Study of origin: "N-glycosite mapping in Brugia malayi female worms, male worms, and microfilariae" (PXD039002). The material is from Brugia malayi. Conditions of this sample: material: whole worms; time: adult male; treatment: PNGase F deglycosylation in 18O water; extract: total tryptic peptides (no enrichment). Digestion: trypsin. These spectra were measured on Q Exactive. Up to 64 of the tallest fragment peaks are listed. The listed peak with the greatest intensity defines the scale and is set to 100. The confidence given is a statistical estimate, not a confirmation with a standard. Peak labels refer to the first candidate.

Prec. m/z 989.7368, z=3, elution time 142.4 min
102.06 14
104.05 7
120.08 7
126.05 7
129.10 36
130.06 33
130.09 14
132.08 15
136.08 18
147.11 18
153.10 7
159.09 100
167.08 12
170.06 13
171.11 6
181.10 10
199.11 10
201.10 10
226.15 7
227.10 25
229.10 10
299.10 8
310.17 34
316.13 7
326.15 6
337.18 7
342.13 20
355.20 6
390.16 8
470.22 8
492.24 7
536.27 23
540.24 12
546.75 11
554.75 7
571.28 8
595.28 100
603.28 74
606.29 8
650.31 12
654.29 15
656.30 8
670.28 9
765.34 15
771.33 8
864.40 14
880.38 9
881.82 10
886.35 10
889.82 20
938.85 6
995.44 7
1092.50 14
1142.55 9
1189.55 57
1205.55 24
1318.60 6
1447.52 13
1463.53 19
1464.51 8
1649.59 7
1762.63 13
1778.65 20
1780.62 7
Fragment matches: y1 at 147.11, y2 at 310.17, y4 at 536.27, y5 at 650.31, y6 at 765.34, y7 at 864.40, y8 at 995.44, y9 at 1092.50, y9++ at 546.75, y10 at 1189.55, y10++ at 595.28, y11 at 1318.60, b2 at 226.15, b3 at 355.20, b4 at 470.22, b5 at 656.30, b6 at 771.33, b7 at 886.35, b12 at 1463.53, b13 at 1649.59, b14 at 1778.65, b14++ at 889.82, y1-H2O at 129.10, y1-NH3 at 130.09, b3-H2O at 337.18, b4-NH3++ at 227.10, internal-PM-CO at 201.10, internal-PM at 229.10, internal-EW at 316.13, internal-PPM at 326.15, internal-PED at 342.13, internal-PEY at 390.16, internal-PPMVD at 540.24, internal-PPMVDN at 654.29, immonium E at 102.06, immonium M at 104.05, immonium Y at 136.08, immonium W at 159.09
Interpretation: KPEDWDDEM(+15.99)DGEWEPPMVDNPEYK
Estimated probability: 0.98
Intensity explained: 68%
Bond coverage: 17 of 23
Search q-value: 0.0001
Order not fixed by the main ion series: K1-P2, E8-E12, P21-E22